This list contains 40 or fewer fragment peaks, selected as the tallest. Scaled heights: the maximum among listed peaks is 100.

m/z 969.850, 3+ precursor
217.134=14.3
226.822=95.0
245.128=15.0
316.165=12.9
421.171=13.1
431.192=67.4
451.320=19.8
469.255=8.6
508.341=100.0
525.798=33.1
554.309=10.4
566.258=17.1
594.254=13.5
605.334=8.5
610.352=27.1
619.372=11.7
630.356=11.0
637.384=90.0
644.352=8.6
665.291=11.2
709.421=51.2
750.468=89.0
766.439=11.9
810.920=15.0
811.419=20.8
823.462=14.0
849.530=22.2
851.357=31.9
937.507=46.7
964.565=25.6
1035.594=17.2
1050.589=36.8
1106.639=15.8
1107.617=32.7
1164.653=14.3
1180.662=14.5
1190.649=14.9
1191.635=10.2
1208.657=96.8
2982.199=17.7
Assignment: [+304.2071]-TGFVGGNLGTPFADYAADVIEGK[+304.2071] (0.65); else [+304.2071]-TGFVGGNLGTPFADYAADVLEGK[+304.2071] (0.35)
Leucine and isoleucine cannot be told apart here.
Fragment annotation, taking the likeliest candidate: 217.134 -> int PF-CO, 245.128 -> int PF, 316.165 -> int PFA, 421.171 -> int ADYA, 431.192 -> int PFAD, 451.320 -> y1, 508.341 -> y2, 594.254 -> int PFADY, 610.352 -> b3, 619.372 -> y3-H2O, 637.384 -> y3, 665.291 -> int PFADYA, 709.421 -> b4, 750.468 -> y4, 766.439 -> b5, 823.462 -> b6, 849.530 -> y5, 937.507 -> b7, 964.565 -> y6, 1035.594 -> y7, 1050.589 -> b8, 1106.639 -> y8, 1107.617 -> b9, 1180.662 -> a10, 1190.649 -> b10-H2O, 1191.635 -> b10-NH3, 1208.657 -> b10

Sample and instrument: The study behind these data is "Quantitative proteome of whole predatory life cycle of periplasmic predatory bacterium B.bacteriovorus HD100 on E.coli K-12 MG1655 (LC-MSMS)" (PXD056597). The specimen is from Bdellovibrio bacteriovorus HD100. Conditions of this sample: strain: HD100 and K-12 MG1655; material: cell pellet; genotype: wild type; medium: Ca/HEPES buffer. The protease used was trypsin. Measured on Orbitrap Fusion Lumos.